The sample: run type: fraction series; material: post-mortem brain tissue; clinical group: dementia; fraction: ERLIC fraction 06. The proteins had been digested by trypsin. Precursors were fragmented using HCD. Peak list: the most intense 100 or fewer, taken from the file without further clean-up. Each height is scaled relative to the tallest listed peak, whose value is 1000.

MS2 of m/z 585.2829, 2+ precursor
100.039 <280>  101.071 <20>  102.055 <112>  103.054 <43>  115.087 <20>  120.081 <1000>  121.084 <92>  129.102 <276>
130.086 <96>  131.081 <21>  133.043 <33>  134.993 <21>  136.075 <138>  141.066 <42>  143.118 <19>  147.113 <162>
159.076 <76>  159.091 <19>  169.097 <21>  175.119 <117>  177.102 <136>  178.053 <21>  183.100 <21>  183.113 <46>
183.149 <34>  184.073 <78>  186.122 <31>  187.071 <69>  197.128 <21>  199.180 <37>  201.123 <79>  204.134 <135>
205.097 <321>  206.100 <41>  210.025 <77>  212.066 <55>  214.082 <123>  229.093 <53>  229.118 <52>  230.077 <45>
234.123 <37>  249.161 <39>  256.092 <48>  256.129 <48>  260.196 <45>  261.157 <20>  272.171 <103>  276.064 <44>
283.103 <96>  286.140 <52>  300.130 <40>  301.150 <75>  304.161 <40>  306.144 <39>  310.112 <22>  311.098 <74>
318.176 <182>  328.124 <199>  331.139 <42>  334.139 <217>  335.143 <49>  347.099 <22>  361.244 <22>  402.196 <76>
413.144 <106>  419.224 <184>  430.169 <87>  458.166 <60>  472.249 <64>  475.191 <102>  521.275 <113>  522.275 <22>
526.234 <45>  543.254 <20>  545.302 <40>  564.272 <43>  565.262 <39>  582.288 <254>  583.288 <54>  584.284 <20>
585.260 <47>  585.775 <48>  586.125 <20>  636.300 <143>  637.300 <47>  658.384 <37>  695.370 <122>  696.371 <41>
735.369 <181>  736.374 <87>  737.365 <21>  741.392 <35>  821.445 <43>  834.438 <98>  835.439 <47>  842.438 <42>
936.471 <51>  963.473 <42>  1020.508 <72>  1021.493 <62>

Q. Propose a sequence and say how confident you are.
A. (+42.01)-GNNFLYTNGK
Confidence in the match: confident, 99%

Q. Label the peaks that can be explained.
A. 100.04: b1 | 120.08: imm F | 121.08: imm F isotope | 129.10: y1-18 | 130.09: y1-17 | 136.08: imm Y | 147.11: y1 | 186.12: y2-18 | 204.13: y2 | 214.08: b2 | 229.09: int NN | 261.16: int FL | 300.13: a3 | 301.15: y3-17 | 310.11: b3-18 | 311.10: b3-17 | 318.18: y3 | 328.12: b3 | 402.20: y4-17 | 419.22: y4 | 458.17: b4-17 | 475.19: b4 | 564.27: y5-18 | 565.26: y5-17 | 582.29: y5 | 583.29: y5 isotope | 695.37: y6 | 696.37: y6 isotope | 842.44: y7

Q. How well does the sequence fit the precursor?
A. Calculated m/z 585.2829 implies an error of 0.0 ppm.